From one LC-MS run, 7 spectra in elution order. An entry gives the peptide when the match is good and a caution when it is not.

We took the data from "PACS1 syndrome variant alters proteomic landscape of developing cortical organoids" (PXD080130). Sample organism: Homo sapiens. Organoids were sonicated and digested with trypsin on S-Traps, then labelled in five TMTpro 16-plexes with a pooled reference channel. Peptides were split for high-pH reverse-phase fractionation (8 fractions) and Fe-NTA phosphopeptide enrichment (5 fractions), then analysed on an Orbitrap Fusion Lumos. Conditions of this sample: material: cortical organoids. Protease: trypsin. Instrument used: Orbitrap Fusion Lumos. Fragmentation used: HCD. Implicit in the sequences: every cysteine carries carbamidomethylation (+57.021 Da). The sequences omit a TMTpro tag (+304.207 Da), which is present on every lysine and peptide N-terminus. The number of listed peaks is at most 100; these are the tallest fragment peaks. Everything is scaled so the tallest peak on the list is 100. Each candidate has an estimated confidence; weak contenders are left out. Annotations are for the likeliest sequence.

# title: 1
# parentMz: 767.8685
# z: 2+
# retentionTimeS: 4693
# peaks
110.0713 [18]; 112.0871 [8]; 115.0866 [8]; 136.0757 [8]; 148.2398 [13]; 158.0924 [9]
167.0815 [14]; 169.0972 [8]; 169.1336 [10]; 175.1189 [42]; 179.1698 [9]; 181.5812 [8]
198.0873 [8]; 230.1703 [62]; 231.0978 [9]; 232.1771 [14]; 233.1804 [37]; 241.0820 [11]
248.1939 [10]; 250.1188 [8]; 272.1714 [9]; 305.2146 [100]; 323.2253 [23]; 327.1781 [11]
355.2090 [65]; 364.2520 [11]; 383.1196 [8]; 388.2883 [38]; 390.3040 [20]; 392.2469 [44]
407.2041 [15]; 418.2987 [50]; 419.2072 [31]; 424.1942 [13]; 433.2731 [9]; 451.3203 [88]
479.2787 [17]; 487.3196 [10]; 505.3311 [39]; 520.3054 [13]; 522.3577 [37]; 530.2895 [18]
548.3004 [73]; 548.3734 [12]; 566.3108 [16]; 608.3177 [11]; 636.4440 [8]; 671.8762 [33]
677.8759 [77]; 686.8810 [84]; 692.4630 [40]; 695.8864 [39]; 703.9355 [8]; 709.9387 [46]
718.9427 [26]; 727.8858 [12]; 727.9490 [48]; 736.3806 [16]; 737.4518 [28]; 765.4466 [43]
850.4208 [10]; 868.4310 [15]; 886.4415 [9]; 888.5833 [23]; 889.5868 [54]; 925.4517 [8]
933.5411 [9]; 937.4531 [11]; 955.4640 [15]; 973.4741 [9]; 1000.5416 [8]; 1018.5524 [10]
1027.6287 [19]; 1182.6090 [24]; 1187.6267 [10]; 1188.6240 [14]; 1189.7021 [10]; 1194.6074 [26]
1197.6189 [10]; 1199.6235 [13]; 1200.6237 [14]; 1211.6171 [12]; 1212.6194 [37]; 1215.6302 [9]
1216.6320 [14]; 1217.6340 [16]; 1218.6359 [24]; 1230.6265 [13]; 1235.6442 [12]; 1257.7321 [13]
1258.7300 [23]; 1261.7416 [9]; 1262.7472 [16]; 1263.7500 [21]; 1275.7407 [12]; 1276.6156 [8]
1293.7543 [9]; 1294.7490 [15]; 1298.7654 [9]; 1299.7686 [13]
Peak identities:
175.1189: y1
419.2072: y3
418.2987: b1
505.3311: b2
765.4466: b4
158.0924: y1-NH3
355.2090: y3-CH4SO
487.3196: b2-H2O
1018.5524: b7-H3PO4
390.3040: a1
737.4518: a4
112.0871: imm. R-NH3
136.0757: imm. Y
305.2146: cleaved tag
Leading candidate: LSPYPSS[Phospho]PM[Oxidation]R (likely, 70%) / LSPYPS[Phospho]SPM[Oxidation]R (unlikely, 20%)
The site of the modification is ambiguous.

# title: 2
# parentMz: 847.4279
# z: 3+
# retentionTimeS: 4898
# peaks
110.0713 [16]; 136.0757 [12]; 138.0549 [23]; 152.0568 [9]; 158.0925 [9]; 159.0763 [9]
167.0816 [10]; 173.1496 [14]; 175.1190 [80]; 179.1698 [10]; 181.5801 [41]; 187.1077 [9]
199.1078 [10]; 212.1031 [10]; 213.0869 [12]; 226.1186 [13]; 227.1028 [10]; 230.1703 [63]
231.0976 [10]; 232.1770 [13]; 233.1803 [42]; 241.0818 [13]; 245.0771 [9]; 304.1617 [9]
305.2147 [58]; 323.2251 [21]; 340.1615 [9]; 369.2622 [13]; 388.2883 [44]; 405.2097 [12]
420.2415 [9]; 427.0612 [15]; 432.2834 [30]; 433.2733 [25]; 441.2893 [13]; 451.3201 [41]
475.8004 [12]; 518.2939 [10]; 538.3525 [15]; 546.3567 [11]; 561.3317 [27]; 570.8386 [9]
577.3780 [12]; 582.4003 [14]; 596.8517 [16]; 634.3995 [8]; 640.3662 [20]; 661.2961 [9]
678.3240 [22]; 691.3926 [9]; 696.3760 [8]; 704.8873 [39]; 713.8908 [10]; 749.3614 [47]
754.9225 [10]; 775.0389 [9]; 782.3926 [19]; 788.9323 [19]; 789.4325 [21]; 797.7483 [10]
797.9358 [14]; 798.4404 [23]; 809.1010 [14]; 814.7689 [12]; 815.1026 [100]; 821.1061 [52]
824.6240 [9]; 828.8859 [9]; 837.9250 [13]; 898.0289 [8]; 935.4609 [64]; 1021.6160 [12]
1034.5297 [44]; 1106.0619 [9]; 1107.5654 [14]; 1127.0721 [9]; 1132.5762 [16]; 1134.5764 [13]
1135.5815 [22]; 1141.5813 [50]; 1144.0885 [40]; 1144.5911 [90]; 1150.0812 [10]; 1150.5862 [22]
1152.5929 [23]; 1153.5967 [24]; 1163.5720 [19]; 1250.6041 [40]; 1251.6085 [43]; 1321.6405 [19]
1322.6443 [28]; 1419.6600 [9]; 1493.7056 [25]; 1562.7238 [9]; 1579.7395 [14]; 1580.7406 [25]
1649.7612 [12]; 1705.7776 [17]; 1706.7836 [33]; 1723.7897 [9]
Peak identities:
175.1190: y1
304.1617: y2
405.2097: y3
518.2939: y4
678.3240: y5
749.3614: y6
935.4609: y8
1034.5297: y9
1163.5720: y10
1250.6041: y11
1321.6405: y12
1579.7395: y15
369.2622: b1 2+
158.0925: y1-NH3
661.2961: y5-NH3
1562.7238: y15-NH3
1705.7776: y17-H3PO4
432.2834: b3-H3PO4 2+
475.8004: b4-H3PO4 2+
561.3317: b6-H3PO4 2+
596.8517: b7-H3PO4 2+
640.3662: b8-H3PO4 2+
704.8873: b9-H3PO4 2+
797.9358: b11-H3PO4 2+
837.9250: b11-H2O 2+
814.7689: precursor-H3PO4 3+
305.2147: cleaved tag
798.4404: b11-H3PO4 2+ iso1
1251.6085: y11 iso1
1322.6443: y12 iso1
1580.7406: y15 iso1
1706.7836: y17-H3PO4 iso1
Leading candidate: KGS[Phospho]SGNASEVSVACLTER (likely, 80%) / KGSS[Phospho]GNASEVSVACLTER (unlikely, 20%)
The site of the modification is ambiguous.

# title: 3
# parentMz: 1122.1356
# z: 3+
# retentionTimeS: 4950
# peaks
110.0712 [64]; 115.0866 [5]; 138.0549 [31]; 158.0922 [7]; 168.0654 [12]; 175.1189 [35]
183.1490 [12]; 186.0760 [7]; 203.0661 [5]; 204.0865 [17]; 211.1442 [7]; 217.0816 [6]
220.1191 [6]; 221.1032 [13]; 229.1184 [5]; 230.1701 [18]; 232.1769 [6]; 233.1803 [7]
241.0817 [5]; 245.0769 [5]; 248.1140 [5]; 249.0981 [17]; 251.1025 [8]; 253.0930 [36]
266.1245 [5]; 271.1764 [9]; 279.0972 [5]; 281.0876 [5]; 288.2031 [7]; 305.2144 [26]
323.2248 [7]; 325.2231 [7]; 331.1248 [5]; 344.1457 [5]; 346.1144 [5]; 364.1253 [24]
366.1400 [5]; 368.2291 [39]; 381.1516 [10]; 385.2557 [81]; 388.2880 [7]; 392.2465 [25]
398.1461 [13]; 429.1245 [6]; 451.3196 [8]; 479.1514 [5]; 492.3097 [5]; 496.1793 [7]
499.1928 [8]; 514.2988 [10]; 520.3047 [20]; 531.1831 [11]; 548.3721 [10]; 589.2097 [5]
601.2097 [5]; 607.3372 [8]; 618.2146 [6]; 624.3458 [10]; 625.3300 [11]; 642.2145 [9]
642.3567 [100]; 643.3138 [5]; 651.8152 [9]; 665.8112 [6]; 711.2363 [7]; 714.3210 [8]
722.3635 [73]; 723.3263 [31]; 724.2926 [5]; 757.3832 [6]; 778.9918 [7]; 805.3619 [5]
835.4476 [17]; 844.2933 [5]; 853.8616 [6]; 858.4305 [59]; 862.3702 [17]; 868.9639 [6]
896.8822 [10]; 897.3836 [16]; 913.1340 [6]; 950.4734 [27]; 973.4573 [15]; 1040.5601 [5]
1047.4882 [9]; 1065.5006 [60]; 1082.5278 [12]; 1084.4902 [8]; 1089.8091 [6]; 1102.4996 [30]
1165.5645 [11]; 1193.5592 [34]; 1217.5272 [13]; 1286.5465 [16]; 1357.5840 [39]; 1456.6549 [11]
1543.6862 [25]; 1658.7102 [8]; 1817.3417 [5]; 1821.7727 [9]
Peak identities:
175.1189: y1
288.2031: y2
385.2557: y3
514.2988: y4
642.3567: y5
757.3832: y6
858.4305: y7
973.4573: y8
1102.4996: y9
1217.5272: y10
392.2465: b1
520.3047: b2
607.3372: b3
722.3635: b4
835.4476: b5
950.4734: b6
1065.5006: b7
1193.5592: b8
665.8112: b9 2+
723.3263: b10 2+
862.3702: b12 2+
158.0922: y1-NH3
271.1764: y2-NH3
368.2291: y3-NH3
624.3458: y5-H2O
625.3300: y5-NH3
1084.4902: y9-H2O
1286.5465: y11-H3PO4
1357.5840: y12-H3PO4
1456.6549: y13-H3PO4
1543.6862: y14-H3PO4
1658.7102: y15-H3PO4
1821.7727: y16-H3PO4
1047.4882: b7-H2O
714.3210: b10-H2O 2+
853.8616: b12-NH3 2+
896.8822: b13-H2O 2+
492.3097: a2
1165.5645: a8
183.1490: int(PL-CO)
203.0661: int(SD)
211.1442: int(PL)
217.0816: int(DT)
229.1184: int(DL)
245.0769: int(DE)
251.1025: int(DY-CO)
253.0930: int(HD)
266.1245: int(QH)
279.0972: int(DY)
331.1248: int(QSD)
344.1457: int(DLD)
381.1516: int(DQH)
496.1793: int(DDQH)
531.1831: int(HDYD)
110.0712: imm. H
305.2144: cleaved tag
897.3836: b13-H2O 2+ iso1
Leading candidate: SQSDLDDQHDYDSVAS[Phospho]DEDTDQEPLR (confident, 98%)
Modified residues: phosphorylation on S16 | Elemental formula: C127[13C]7H204N35[15N]2O62P | Theoretical neutral mass: 3363.3861 Da | Mass error: -0.3 ppm | Residues whose order the peaks leave open: Y11-D12, S13-S16

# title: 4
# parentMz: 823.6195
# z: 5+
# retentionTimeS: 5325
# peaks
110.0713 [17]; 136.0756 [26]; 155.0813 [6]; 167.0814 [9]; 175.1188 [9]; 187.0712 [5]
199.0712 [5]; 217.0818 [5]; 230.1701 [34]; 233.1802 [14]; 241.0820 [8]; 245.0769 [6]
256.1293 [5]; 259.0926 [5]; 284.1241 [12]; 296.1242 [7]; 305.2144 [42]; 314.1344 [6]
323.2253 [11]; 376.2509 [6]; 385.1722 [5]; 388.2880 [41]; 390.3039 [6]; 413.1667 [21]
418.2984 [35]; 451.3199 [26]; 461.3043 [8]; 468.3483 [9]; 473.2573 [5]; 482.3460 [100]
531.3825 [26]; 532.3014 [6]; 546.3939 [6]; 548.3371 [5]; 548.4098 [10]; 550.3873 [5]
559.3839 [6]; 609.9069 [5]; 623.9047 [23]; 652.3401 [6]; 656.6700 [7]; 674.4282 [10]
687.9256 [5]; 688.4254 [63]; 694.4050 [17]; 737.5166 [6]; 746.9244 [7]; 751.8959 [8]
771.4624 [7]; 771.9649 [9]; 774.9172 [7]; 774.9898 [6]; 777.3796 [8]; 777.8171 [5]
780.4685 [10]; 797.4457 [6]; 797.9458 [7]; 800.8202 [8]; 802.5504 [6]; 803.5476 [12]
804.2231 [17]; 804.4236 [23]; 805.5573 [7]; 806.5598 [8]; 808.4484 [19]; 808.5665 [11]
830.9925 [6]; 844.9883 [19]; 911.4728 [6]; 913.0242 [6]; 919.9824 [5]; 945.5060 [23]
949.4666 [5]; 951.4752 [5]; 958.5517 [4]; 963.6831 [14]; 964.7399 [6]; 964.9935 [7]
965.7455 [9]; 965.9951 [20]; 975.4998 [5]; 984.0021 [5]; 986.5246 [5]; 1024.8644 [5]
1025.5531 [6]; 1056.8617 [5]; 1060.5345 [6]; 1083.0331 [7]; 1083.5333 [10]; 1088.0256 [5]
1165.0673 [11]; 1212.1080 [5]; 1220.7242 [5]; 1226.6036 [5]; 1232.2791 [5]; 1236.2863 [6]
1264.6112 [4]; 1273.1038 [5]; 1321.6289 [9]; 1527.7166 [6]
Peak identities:
694.4050: y3
808.4484: y4
945.5060: y5
473.2573: y5 2+
1060.5345: y6
746.9244: y7 2+
797.4457: y8 2+
984.0021: y11 2+
418.2984: b1
531.3825: b2
963.6831: b3
482.3460: b3 2+
559.3839: b5 2+
623.9047: b6 2+
688.4254: b7 2+
780.4685: b9 2+
844.9883: b10 2+
245.0769: y2-NH3
1083.0331: y13-H3PO4 2+
771.4624: b9-H2O 2+
1025.5531: b13-H3PO4 2+
1212.1080: b16-H3PO4 2+
390.3039: a1
155.0813: int(PG)
187.0712: int(GE)
199.0712: int(SE-H2O)
217.0818: int(SE)
241.0820: int(EE-H2O)
259.0926: int(EE)
284.1241: int(PGE)
296.1242: int(EPS-H2O)
314.1344: int(EPS)
413.1667: int(PGEE)
546.3939: int(LK)
548.3371: int(KD)
110.0713: imm. H
136.0756: imm. Y
305.2144: cleaved tag
771.9649: b9-H2O 2+ iso1
797.9458: y8 2+ iso1
1083.5333: y13-H3PO4 2+ iso1
Leading candidate: LLKPGEEPSEYT[Phospho]DEEDTKDHNKQD (probable, 90%) / LLKPGEEPSEY[Phospho]TDEEDTKDHNKQD (unlikely, 10%)
The site of the modification is ambiguous.
Modified residues: phosphorylation on T12 | Elemental formula: C150[13C]28H282N35[15N]8O64P | Theoretical neutral mass: 4113.0574 Da | Mass error: +0.9 ppm | Residues whose order the peaks leave open: P4-G5, P8-S9, Y11-D13, E14-D16, K22-D24

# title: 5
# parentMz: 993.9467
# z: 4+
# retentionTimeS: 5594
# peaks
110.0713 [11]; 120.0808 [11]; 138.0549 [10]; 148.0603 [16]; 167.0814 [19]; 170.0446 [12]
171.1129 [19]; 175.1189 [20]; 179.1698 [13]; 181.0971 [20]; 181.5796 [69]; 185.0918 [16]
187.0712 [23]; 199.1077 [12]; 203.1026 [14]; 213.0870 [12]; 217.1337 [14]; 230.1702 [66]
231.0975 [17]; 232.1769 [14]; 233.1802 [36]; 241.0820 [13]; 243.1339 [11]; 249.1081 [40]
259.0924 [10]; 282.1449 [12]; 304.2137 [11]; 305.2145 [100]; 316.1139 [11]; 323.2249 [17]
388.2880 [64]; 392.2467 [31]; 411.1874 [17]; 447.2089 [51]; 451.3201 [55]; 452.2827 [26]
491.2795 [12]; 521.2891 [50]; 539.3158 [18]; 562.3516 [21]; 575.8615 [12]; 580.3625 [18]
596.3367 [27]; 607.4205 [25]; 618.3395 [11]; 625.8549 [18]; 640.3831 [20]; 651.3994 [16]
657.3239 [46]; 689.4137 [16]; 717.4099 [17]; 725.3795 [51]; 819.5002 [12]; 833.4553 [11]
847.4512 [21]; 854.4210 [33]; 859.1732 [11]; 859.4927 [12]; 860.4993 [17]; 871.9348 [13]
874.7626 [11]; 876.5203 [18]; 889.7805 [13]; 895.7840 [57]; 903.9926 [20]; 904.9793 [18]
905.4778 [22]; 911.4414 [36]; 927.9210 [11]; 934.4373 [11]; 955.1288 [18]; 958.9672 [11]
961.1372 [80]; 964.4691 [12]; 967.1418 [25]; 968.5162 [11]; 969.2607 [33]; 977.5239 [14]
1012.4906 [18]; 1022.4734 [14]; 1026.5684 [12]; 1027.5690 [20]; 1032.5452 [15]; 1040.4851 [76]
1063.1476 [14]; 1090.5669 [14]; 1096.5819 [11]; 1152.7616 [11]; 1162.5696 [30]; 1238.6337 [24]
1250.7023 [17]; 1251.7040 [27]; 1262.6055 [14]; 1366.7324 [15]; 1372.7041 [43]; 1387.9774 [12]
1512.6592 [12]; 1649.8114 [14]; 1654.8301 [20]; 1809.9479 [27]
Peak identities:
148.0603: y1
249.1081: y2
447.2089: y4
452.2827: b1
539.3158: b2
596.3367: b3
725.3795: b4
854.4210: b5
911.4414: b6
1040.4851: b7
1512.6592: b11
231.0975: y2-H2O
1022.4734: b7-H2O
1012.4906: a7
120.0808: imm. F
305.2145: cleaved tag
Leading candidate: FSGEEGEIEDDES[Phospho]GTENREEKDNIQPTTE (possible, 55%) / FSGEEGEIEDDESGT[Phospho]ENREEKDNIQPTTE (unlikely, 35%)
The site of the modification is ambiguous.

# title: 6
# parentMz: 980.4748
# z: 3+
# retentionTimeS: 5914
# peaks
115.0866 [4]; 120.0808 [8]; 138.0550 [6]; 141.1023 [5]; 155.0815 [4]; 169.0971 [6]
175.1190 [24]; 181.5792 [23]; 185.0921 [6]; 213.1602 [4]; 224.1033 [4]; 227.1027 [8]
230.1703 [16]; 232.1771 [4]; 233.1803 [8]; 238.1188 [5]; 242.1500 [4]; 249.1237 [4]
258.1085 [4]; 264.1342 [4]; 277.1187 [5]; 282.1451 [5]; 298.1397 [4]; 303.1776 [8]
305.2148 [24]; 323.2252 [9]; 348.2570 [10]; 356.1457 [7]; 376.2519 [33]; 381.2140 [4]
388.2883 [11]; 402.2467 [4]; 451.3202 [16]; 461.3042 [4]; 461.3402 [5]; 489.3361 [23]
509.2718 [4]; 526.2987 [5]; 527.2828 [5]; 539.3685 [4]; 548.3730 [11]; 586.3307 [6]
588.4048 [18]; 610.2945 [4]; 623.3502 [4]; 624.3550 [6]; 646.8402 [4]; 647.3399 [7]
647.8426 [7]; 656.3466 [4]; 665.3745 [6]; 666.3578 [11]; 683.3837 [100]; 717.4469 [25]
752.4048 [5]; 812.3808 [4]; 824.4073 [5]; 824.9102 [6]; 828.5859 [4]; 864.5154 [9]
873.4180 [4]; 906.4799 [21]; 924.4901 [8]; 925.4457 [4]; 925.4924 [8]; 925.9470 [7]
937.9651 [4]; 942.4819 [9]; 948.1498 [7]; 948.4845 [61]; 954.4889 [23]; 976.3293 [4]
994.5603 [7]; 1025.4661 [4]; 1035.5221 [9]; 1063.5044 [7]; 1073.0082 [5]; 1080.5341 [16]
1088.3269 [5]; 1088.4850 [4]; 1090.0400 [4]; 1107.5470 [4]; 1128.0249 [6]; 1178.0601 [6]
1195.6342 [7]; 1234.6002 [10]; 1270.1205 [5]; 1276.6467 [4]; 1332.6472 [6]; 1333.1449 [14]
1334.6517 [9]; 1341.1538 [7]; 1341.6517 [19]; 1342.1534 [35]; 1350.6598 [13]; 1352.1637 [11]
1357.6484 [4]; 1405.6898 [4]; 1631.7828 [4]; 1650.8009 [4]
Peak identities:
175.1190: y1
303.1776: y2
402.2467: y3
586.3307: y5
683.3837: y6
376.2519: b1
489.3361: b2
588.4048: b3
717.4469: b4
864.5154: b5
665.3745: y6-H2O
666.3578: y6-NH3
752.4048: y7-H3PO4
906.4799: y9-H3PO4
1035.5221: y10-H3PO4
646.8402: y12-H3PO4 2+
824.4073: y15-H3PO4 2+
348.2570: a1
461.3402: a2
264.1342: int(PPS-H2O)
282.1451: int(PPS)
356.1457: int(PEE)
381.2140: int(PPSV)
509.2718: int(PPSVQ)
120.0808: imm. F
305.2148: cleaved tag
647.3399: y12-H3PO4 2+ iso1
647.8426: y12-H3PO4 2+ iso2
824.9102: y15-H3PO4 2+ iso1
Leading candidate: ALVEFESNPEETREPGS[Phospho]PPSVQR (confident, 98%)
Modified residues: phosphorylation on S17 | Elemental formula: C117[13C]7H197N32[15N]2O46P | Theoretical neutral mass: 2938.4034 Da | Mass error: -0.3 ppm | Residues whose order the peaks leave open: E6-S17, P19-S20

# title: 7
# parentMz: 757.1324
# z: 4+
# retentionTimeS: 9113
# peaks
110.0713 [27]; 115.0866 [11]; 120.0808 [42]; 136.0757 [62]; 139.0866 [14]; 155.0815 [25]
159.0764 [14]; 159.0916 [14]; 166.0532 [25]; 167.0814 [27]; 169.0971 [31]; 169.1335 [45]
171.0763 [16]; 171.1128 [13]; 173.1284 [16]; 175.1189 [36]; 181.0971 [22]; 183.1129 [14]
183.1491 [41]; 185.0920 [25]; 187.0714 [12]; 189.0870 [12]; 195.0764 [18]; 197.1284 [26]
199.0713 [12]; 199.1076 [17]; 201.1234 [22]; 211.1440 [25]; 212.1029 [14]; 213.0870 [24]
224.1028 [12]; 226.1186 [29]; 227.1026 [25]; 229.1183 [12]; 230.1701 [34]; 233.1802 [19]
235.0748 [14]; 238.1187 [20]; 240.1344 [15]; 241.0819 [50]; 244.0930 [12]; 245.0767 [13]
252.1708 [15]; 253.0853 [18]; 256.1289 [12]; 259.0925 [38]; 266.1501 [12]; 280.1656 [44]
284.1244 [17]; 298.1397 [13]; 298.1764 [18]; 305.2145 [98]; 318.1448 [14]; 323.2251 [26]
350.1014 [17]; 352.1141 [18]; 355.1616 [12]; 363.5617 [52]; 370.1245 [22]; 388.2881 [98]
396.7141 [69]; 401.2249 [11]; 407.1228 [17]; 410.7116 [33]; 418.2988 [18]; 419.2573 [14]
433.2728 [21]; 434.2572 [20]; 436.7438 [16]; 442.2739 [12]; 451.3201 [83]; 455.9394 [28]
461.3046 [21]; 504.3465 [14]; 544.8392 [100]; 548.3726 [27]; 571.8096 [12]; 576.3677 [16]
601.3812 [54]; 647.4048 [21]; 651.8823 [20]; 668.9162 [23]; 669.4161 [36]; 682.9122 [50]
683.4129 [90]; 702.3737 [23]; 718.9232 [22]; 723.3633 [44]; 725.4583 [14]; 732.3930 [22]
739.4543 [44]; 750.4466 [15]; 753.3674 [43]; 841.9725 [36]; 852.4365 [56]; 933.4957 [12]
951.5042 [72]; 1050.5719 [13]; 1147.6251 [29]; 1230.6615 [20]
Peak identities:
175.1189: y1
753.3674: y5
852.4365: y6
951.5042: y7
1050.5719: y8
1147.6251: y9
434.2572: b1
732.3930: b7 2+
1230.6615: y10-H3PO4
723.3633: b4-H3PO4
933.4957: b6-H3PO4
718.9232: b8-H3PO4 2+
136.0757: imm. Y
159.0916: imm. W
305.2145: cleaved tag
Leading candidate: EYGS[Phospho]PLKAYT[Phospho]PVVVTQWYR (probable, 95%)
Modified residues: phosphorylation on S4 and phosphorylation on T10 | Elemental formula: C123[13C]14H209N27[15N]4O41P2 | Theoretical neutral mass: 3024.5049 Da | Mass error: -1.4 ppm | Residues whose order the peaks leave open: Y2-K7, A8-T10, T15-Y18